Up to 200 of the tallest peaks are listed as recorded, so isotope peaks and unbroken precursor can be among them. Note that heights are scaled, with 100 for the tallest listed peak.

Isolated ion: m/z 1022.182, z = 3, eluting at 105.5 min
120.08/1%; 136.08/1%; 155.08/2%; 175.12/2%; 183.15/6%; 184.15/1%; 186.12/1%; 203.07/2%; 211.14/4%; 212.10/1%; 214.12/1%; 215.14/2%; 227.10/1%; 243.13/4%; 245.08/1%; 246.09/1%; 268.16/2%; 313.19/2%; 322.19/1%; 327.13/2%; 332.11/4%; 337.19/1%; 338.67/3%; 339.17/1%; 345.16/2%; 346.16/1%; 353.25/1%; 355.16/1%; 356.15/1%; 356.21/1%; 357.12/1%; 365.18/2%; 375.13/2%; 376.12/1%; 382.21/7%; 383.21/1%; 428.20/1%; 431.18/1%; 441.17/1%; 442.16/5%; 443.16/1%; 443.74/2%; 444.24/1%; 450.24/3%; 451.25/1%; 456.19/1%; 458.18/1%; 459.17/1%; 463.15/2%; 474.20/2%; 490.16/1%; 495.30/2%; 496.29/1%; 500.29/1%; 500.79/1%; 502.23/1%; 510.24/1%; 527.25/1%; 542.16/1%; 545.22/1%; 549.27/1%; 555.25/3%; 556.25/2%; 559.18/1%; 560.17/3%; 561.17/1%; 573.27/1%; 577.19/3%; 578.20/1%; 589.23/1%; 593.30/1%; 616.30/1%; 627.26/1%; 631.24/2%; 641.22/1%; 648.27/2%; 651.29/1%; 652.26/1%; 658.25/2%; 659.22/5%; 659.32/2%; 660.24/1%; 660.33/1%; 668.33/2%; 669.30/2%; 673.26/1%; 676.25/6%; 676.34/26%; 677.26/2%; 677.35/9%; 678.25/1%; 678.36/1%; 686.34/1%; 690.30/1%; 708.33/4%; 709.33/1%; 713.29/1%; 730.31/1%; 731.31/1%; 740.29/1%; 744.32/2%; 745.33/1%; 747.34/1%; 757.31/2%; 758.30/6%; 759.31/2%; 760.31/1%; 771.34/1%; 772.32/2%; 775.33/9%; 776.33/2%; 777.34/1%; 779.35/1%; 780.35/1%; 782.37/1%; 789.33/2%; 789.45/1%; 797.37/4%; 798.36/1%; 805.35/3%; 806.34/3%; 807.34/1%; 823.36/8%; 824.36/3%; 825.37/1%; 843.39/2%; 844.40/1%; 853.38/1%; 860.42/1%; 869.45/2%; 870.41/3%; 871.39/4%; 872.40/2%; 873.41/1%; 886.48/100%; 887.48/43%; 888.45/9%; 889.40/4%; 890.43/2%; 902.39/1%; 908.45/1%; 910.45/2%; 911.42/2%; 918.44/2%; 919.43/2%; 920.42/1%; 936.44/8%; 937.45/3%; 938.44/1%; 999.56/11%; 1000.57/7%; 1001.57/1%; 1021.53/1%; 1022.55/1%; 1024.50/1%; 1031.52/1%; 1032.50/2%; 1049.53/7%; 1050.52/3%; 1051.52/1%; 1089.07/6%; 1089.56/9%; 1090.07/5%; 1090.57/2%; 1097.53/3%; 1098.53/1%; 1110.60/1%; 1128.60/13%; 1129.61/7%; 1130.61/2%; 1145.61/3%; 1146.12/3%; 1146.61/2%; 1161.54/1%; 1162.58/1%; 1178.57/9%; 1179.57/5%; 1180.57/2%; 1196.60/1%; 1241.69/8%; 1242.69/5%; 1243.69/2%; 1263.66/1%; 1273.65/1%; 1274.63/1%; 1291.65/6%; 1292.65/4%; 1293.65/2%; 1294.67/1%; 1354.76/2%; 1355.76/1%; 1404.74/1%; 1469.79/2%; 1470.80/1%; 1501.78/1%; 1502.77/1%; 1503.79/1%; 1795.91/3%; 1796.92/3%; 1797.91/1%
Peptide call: SDEMNVVLPGLNPNDDIIEIPIPEQFR
Est. probability: 99%
Mods: none | Chemical formula: C135H214N34O45S | Intensity explained: 66% | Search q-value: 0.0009 | Order taken from the database: S1-D2, P9-N12, P13-D15, P21-I22, P23-E24
Marked peaks:
m/z 886.48: y7
m/z 887.48: y7 isotope
m/z 676.34: y5
m/z 1128.60: y9
m/z 999.56: y8
m/z 775.33: b7
m/z 1089.56: y19^2+ isotope
m/z 1241.69: y10
m/z 1129.61: y9 isotope
m/z 382.21: int PGLN
m/z 1000.57: y8 isotope
m/z 676.25: b6
m/z 1089.07: y19^2+
m/z 758.30: b7-NH3
m/z 183.15: int LP-CO
m/z 1242.69: y10 isotope
m/z 442.16: int PNDD
m/z 1090.07: y19^2+ 2nd isotope
m/z 243.13: int IE
m/z 332.11: b3
m/z 871.39: b8-NH3
m/z 211.14: int LP
m/z 450.24: y3
m/z 1796.92: y15 isotope
m/z 1795.91: y15
m/z 560.17: b5-NH3
m/z 338.67: y5^2+
m/z 577.19: b5
m/z 1145.61: y20^2+
m/z 870.41: b8-H2O
m/z 345.16: int MNV
m/z 658.25: b6-H2O
m/z 175.12: y1
m/z 757.31: b7-H2O
m/z 474.20: int EMNV
m/z 659.32: y5-NH3
m/z 776.33: b7 isotope
m/z 1243.69: y10 2nd isotope
m/z 327.13: int PND
m/z 759.31: b7-NH3 isotope
m/z 313.19: int NVV
m/z 463.15: b4
m/z 1090.57: y19^2+ 3rd isotope
m/z 1130.61: y9 2nd isotope
m/z 268.16: int LPG
m/z 443.74: y7^2+
m/z 677.26: b6 isotope
m/z 203.07: b2
m/z 155.08: int PG
m/z 1469.79: y12
m/z 668.33: int PNDDII
m/z 1354.76: y11
m/z 872.40: b8-NH3 isotope
m/z 215.14: int IE-CO
m/z 869.45: y7-NH3
m/z 648.27: a6
m/z 375.13: int EMN
m/z 212.10: int NP
m/z 214.12: int NV
m/z 1470.80: y12 isotope
m/z 355.16: int PEQ
m/z 246.09: int MN
m/z 747.34: a7
m/z 500.29: y8^2+
m/z 227.10: int PE
m/z 490.16: int DEMN
m/z 322.19: y2
m/z 357.12: int EMN-H2O
m/z 500.79: y8^2+ isotope
m/z 1110.60: y9-H2O
m/z 593.30: int PGLNPN
m/z 443.16: int PNDD isotope
m/z 502.23: int PEQF
m/z 1001.57: y8 2nd isotope
m/z 559.18: b5-H2O
m/z 760.31: b7-NH3 2nd isotope
m/z 873.41: b8-NH3 2nd isotope
m/z 451.25: y3 isotope
m/z 578.20: b5 isotope
m/z 1355.76: y11 isotope
m/z 184.15: int LP-CO isotope
m/z 346.16: int MNV isotope
m/z 660.33: y5-NH3 isotope
m/z 339.17: y5^2+ isotope
m/z 186.12: int NV-CO
m/z 120.08: imm F
m/z 245.08: int DE
m/z 441.17: int NPND
m/z 561.17: b5-NH3 isotope

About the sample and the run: Digestion protease: trypsin. MS/MS acquired on Q Exactive Plus.